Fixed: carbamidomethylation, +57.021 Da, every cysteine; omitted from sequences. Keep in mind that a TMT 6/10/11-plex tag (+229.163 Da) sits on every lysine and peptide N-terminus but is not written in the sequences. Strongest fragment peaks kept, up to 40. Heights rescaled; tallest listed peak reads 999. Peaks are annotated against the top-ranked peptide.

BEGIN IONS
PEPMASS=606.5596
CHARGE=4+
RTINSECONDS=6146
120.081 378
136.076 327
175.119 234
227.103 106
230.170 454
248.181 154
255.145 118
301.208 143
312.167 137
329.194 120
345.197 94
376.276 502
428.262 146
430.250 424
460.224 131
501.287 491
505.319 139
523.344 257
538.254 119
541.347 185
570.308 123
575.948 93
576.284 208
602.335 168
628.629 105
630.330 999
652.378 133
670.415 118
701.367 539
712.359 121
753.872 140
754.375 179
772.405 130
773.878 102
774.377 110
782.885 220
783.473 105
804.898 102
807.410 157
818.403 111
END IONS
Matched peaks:
175.119 y_1 +R
329.194 y_3 +GP
428.262 y_4 +V
541.347 y_5 +L
301.208 b_1 +A
430.250 b_2 +E
501.287 b_3 +A
630.330 b_4 +E
701.367 b_5 +A
772.405 b_6 +A
255.145 y_2-NH3
312.167 y_3-NH3
602.335 a_4
120.081 immonium F
230.170 cleaved tag
ID: AEAEAATGAGFTAPQIELVGPR plus a calcium ion in place of two protons (+37.947 Da), site not determined
Match confidence: 20%
Alternatives: AEAEAATGAGFTAPQLELVGPR and a calcium ion in place of two protons (+37.947 Da), position not fixed by the fragments (20%)
Leucine and isoleucine cannot be told apart here.
Precursor neutral mass: 2422.209 Da

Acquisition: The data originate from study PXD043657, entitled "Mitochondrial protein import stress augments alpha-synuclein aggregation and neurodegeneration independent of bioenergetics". The sample originates from Mus musculus. Sample details: material: spinal cord, Triton X-100 insoluble fraction; extract: 0.5% Triton X-100 insoluble fraction. Enzymatic digestion was performed using trypsin. Which instrument? Orbitrap Fusion Lumos.